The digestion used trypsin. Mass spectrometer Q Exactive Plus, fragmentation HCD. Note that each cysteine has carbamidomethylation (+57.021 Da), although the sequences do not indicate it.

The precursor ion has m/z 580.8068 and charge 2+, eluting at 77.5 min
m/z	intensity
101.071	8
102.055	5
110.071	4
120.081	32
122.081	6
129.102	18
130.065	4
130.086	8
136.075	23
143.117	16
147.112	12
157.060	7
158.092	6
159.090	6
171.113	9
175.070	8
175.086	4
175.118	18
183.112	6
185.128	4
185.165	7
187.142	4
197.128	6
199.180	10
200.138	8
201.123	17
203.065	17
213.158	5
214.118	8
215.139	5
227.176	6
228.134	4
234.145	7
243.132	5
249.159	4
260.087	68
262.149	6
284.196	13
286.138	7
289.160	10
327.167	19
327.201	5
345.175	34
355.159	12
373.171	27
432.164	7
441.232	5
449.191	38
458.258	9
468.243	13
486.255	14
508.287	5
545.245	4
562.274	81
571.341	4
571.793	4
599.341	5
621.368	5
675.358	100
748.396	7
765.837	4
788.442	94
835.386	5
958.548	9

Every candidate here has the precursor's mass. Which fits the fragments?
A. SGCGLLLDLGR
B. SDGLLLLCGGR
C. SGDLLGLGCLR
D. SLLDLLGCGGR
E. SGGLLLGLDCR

B
b and y ions matched in the spectrum: 1 for A, 12 for B, 6 for C, 4 for D and 1 for E.

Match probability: 99%
Peak identities: internal GL-CO at 143.117; y1-NH3 at 158.092; internal GL at 171.113; a2 at 175.070; y1 at 175.118; internal LL-CO at 199.180; b2 at 203.065; internal LL at 227.176; b3 at 260.087; internal GLL at 284.196; internal DGL at 286.138; y3 at 289.160; a4 at 345.175; b4-H2O at 355.159; b4 at 373.171; y4-NH3 at 432.164; y4 at 449.191; a5 at 458.258; b5-H2O at 468.243; b5 at 486.255; y5-NH3 at 545.245; y5 at 562.274; a6 at 571.341; b6 at 599.341; y6 at 675.358; y7 at 788.442; y9 at 958.548